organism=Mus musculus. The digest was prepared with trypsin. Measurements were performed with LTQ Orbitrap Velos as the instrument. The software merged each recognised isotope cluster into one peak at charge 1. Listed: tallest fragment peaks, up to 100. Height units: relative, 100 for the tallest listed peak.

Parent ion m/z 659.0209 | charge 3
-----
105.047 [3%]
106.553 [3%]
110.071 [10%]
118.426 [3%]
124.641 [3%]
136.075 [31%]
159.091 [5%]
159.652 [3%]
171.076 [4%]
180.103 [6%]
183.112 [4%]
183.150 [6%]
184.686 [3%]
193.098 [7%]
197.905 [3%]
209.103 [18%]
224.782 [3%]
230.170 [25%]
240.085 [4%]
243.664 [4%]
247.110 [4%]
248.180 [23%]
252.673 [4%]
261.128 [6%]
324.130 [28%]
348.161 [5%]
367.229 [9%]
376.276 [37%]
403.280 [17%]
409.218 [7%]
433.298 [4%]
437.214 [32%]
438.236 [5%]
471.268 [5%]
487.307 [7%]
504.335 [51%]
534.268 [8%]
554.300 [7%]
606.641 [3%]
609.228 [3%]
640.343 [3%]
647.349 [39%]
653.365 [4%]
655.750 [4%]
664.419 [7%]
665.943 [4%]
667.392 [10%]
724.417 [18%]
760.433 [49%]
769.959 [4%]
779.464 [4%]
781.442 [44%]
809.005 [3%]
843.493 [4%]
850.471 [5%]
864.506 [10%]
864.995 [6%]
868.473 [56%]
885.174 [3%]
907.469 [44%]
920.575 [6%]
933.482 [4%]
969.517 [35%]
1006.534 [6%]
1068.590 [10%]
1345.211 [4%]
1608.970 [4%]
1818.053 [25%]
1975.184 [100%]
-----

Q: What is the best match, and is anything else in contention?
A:
1. AHDIPILM(+15.99)VTSGGYQK(+229.16) (prob. 0.99)

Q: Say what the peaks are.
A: y1+ at 376.28, y2+ at 504.34, y2++ at 252.67, y3+ at 667.39, y4+ at 724.42, y5+ at 781.44, y6+ at 868.47, y7+ at 969.52, y8+ at 1068.59, b2+ at 209.10, b3+ at 324.13, b4+ at 437.21, b5+ at 534.27, b6+ at 647.35, b7+ at 760.43, b8+ at 907.47, b9+ at 1006.53, b10++ at 554.30, y2-NH3+ at 487.31, y6-H2O+ at 850.47, a4+ at 409.22, internal M(+15.99)V at 247.11, internal LM(+15.99) at 261.13, internal M(+15.99)VT at 348.16, imm H at 110.07, imm Y at 136.08, tag ion at 230.17